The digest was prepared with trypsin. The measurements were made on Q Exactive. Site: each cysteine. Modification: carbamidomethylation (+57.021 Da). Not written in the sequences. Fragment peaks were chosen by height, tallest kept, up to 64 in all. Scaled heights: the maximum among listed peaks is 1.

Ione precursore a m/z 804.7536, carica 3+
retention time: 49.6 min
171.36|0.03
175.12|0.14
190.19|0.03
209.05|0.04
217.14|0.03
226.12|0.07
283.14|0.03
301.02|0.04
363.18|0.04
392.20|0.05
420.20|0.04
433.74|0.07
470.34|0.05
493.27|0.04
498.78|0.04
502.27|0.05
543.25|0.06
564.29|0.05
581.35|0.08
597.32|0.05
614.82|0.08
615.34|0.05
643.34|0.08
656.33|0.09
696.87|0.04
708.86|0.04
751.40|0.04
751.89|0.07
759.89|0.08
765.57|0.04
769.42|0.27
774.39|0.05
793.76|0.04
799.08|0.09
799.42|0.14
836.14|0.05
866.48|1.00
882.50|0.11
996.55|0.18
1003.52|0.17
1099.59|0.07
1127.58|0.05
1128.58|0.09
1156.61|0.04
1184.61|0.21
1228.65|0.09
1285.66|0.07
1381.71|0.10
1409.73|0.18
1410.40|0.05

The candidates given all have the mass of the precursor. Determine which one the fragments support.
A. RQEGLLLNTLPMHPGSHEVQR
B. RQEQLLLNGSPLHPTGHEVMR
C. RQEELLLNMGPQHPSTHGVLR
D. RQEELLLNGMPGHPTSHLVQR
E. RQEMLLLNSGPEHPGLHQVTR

C, sequence RQEELLLNMGPQHPSTHGVLR.

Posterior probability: 99%
Peak annotations: y(1) (175.12), y(5) (581.35), y(8) (866.48), y(8)²⁺ (433.74), y(9) (1003.52), y(9)²⁺ (502.27), y(11) (1228.65), y(11)²⁺ (614.82), y(12) (1285.66), y(12)²⁺ (643.34), y(13)²⁺ (708.86), y(20)²⁺ (1128.58), b(4) (543.25), b(5) (656.33), b(6) (769.42), b(7) (882.50), b(8) (996.55), b(8)²⁺ (498.78), b(9) (1127.58), b(9)²⁺ (564.29), b(10) (1184.61), b(12) (1409.73), y(9)-H2O²⁺ (493.27), b(6)-H2O (751.40), a(9) (1099.59), a(10) (1156.61), parent-NH3³⁺ (799.08), internal PQ (226.12), internal GPQ (283.14), internal PQH (363.18), internal GPQH (420.20), parent-NH3³⁺ isotope (799.42)